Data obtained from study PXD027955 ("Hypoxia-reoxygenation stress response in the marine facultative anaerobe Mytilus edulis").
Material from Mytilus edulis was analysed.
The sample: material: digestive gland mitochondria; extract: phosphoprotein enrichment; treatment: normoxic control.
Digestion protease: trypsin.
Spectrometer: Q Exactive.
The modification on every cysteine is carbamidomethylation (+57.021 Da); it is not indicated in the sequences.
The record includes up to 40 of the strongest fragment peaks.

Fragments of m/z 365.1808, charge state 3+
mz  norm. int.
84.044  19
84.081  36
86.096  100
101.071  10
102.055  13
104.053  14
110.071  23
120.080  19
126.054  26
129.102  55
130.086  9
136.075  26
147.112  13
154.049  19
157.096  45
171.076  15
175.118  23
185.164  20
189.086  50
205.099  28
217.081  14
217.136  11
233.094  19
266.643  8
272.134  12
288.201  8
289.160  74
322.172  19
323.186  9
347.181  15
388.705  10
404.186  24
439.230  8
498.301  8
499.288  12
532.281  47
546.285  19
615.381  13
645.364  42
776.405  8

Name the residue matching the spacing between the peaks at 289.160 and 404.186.
The step is 115.026; aspartate (D) has residue mass 115.027 and matches it.

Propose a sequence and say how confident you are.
{"SETMIKDNR": "99%"}

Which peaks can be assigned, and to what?
ion	m/z
E-H2O immonium	84.044
K-NH3 immonium	84.081
L/I immonium	86.096
E immonium	102.055
M immonium	104.053
y1	175.118
a2	189.086
int(TM-CO)	205.099
b2	217.081
int(TM)	233.094
y4^2+	266.643
y2-NH3	272.134
y2	289.160
y5^2+	323.186
y6^2+	388.705
y3	404.186
y7^2+	439.230
y4	532.281
y5	645.364
y6	776.405

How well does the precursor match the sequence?
Computed m/z 365.1817, giving -2.5 ppm error.